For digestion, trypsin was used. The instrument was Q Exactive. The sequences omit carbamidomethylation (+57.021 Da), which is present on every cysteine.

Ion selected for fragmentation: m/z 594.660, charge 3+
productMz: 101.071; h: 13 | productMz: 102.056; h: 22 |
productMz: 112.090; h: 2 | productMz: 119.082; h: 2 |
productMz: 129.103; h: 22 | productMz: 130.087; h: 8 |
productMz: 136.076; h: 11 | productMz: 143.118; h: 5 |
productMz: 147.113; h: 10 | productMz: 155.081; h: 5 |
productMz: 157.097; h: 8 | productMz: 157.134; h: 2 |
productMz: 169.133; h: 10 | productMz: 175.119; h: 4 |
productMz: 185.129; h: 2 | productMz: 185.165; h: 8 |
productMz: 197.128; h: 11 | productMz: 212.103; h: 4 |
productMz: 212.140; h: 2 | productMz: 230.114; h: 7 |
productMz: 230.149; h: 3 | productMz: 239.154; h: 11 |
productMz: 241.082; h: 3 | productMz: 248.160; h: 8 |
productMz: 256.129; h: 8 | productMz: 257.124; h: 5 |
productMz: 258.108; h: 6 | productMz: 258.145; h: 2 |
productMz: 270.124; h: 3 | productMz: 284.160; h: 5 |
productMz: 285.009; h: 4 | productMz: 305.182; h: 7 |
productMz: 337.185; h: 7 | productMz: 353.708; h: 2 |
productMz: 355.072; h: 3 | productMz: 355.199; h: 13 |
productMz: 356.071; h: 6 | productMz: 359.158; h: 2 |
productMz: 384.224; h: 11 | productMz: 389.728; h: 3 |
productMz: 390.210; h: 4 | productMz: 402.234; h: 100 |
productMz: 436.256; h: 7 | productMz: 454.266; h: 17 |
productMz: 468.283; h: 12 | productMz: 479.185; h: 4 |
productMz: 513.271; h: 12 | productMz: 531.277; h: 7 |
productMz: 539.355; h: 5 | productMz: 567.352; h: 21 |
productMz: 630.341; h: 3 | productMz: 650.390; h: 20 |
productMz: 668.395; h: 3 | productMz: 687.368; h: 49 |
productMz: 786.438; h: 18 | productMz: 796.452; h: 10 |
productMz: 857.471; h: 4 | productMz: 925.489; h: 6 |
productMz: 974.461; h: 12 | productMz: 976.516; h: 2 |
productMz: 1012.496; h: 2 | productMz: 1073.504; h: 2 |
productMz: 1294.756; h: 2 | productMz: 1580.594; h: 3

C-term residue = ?
K, lysine.

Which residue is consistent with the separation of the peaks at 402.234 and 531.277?
For a gap of 129.043, the match is glutamate (E), with residue mass 129.043.

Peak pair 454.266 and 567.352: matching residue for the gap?
Spacing 113.086 -> leucine or isoleucine (L/I), residue mass 113.084.

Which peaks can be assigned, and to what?
147.113 -> y1, 248.160 -> y2, 305.182 -> y3, 402.234 -> y4, 531.277 -> y5, 630.341 -> y6, 687.368 -> y7, 786.438 -> y8, 857.471 -> y9, 197.128 -> b2, 454.266 -> b5, 567.352 -> b6, 668.395 -> b7, 796.452 -> b8, 925.489 -> b9, 129.103 -> y1-H2O, 130.087 -> y1-NH3, 230.149 -> y2-H2O, 384.224 -> y4-H2O, 513.271 -> y5-H2O, 436.256 -> b5-H2O, 650.390 -> b7-H2O, 169.133 -> a2, 539.355 -> a6, 155.081 -> internal PG, 157.097 -> internal VG, 157.134 -> internal AI-CO, 185.129 -> internal AI, 212.103 -> internal TQ-H2O, 230.114 -> internal TQ, 256.129 -> internal PGT, 258.108 -> internal QE, 258.145 -> internal VSA, 284.160 -> internal PVS, 355.199 -> internal PVSA, 359.158 -> internal TQE, 468.283 -> internal PVSAI, 101.071 -> imm Q, 102.056 -> imm E

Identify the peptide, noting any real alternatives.
VPVSAITQEAVGVEPGTK, probability 0.99

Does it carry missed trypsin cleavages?
No, none.

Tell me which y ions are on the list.
y1, y2, y3, y4, y5, y6, y7, y8 and y9.